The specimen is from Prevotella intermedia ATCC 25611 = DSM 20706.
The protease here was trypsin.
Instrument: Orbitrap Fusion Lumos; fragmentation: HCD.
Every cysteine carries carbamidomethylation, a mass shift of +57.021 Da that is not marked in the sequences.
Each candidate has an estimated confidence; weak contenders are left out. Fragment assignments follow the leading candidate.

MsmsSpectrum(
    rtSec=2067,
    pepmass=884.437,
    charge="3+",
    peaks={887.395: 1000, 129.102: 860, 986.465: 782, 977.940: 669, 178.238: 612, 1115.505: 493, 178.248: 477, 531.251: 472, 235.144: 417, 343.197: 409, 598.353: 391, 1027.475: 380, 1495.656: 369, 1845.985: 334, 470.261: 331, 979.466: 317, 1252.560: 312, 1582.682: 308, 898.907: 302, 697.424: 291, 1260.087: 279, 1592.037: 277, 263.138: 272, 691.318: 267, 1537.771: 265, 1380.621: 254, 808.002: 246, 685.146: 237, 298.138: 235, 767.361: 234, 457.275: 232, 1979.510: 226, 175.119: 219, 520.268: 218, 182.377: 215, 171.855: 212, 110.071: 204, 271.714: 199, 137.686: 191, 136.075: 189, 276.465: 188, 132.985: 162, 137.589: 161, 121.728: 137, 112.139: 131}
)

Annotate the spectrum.
175.119,y1
531.251,y5
887.395,y9
986.465,y10
1115.505,y11
1252.560,y12
1380.621,y14
1495.656,y15
1582.682,y16
898.907,y18^2
977.940,y20^2
1027.475,y21^2
343.197,b3
598.353,b6
697.424,b7
470.261,b10-17^2
110.071,H immonium

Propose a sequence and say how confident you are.
1) KVDAALVSATLSDGAHEVANGNPSGDR	near certain

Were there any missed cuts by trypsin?
The number of missed sites is 1: after K1.

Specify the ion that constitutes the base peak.
The peak at m/z 887.395 is assigned to y9, which represents the last 9 residues (ANGNPSGDR), charge 1+.